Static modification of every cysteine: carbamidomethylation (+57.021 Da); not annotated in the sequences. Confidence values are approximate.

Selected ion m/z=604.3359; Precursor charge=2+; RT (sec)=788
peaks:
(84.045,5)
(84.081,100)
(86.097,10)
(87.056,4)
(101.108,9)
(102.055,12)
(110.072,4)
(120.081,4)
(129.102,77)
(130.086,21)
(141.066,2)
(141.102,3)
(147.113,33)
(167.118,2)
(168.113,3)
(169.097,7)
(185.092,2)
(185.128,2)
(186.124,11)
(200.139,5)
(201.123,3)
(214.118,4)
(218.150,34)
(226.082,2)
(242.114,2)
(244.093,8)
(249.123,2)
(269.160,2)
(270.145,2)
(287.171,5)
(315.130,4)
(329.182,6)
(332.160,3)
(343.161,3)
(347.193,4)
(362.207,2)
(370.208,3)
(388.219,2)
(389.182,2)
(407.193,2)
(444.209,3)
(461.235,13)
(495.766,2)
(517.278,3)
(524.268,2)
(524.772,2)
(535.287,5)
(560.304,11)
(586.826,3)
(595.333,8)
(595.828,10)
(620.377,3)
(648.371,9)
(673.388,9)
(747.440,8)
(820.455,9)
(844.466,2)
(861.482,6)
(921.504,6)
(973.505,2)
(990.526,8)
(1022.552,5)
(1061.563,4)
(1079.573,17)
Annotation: 84.045 -> immonium E-H2O | 84.081 -> immonium K-NH3 | 86.097 -> immonium L/I | 87.056 -> immonium N | 101.108 -> a1+ | 102.055 -> immonium E | 120.081 -> immonium F | 129.102 -> y1-H2O+ | 130.086 -> y1-NH3+ | 147.113 -> y1+ | 168.113 -> b2-H2O+ | 169.097 -> b2-NH3+ | 186.124 -> b2+ | 200.139 -> y2-H2O+ | 201.123 -> y2-NH3+ | 214.118 -> int. VN | 218.150 -> y2+ | 226.082 -> int. NE-H2O | 244.093 -> int. NE | 249.123 -> int. TF | 269.160 -> b3-H2O+ | 270.145 -> b3-NH3+ | 287.171 -> b3+ | 315.130 -> int. NEA | 329.182 -> y3-H2O+ | 343.161 -> int. VNE | 347.193 -> y3+ | 362.207 -> int. TFI | 370.208 -> b4-H2O+ | 388.219 -> b4+ | 407.193 -> int. GTTF | 444.209 -> y4-NH3+ | 461.235 -> y4+ | 495.766 -> b9++ | 517.278 -> b5-H2O+ | 535.287 -> b5+ | 560.304 -> y5+ | 595.333 -> precursor-H2O++ | 595.828 -> precursor-NH3++ | 620.377 -> a6+ | 648.371 -> b6+ | 673.388 -> y6+ | 747.440 -> b7+ | 820.455 -> y7+ | 861.482 -> b8+ | 921.504 -> y8+ | 973.505 -> b9-NH3+ | 990.526 -> b9+ | 1022.552 -> y9+ | 1061.563 -> b10+ | 1079.573 -> y10+
Possible peptides:
1) KGTTFIVNEAK (99%)
Cleavages seen: 10 of 10 | Taxon: Coprothermobacter proteolyticus | Measured neutral mass: 1206.657 Da | Order not fixed by the main ion series: none

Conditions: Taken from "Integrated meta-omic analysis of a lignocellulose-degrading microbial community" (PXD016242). Sample conditions: organism: SEM1b microbial consortium (Ruminiclostridium thermocellum, Coprothermobacter proteolyticus, Methanothermobacter thermautotrophicus and others); material: cells from culture; medium: spruce cellulose medium; time: 13 h. Digest: trypsin. Run on Q Exactive, fragmented with HCD.